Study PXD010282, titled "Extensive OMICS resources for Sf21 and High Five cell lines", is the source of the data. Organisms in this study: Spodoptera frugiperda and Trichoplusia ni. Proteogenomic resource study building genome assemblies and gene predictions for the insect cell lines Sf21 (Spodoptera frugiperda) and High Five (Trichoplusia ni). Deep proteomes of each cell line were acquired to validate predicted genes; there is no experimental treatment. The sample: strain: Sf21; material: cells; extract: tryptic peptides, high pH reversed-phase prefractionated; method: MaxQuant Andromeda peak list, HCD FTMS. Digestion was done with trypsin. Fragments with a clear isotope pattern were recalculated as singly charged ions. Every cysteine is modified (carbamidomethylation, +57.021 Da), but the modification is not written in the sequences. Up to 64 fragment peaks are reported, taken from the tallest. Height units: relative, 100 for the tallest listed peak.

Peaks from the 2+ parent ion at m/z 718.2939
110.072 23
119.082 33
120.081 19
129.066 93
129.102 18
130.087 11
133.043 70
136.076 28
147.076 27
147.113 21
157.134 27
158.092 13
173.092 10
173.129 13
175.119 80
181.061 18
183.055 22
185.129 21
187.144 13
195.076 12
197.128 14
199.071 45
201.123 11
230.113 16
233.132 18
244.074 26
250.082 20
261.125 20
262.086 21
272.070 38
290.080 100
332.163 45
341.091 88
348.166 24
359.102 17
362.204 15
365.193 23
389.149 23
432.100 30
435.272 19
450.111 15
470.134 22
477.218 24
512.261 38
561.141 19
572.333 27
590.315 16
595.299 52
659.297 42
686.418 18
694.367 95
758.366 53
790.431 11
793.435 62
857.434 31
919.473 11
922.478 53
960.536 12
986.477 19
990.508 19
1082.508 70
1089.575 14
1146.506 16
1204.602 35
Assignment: ECCEVVM(+15.99)FW(+3.99)R [fairly confident, 90%]
Molecular formula: C60H90N16O19S3
Theoretical neutral mass: 1434.5730 Da
Cleavages seen: 8 of 9
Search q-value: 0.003
Order not fixed by the main ion series: E1-C2
Peak assignments:
120.081,imm. F
133.043,imm. C(cam)
158.092,y1-NH3+
175.119,y1+
262.086,a2+
272.070,b2-H2O+
290.080,b2+
348.166,y2-NH3+
365.193,y2+
389.149,int. CEV
432.100,b3-H2O+
450.111,b3+
512.261,y3+
561.141,b4-H2O+
595.299,y4-CH4SO+
659.297,y4+
694.367,y5-CH4SO+
758.366,y5+
793.435,y6-CH4SO+
857.434,y6+
922.478,y7-CH4SO+
986.477,y7+
1082.508,y8-CH4SO+
1146.506,y8+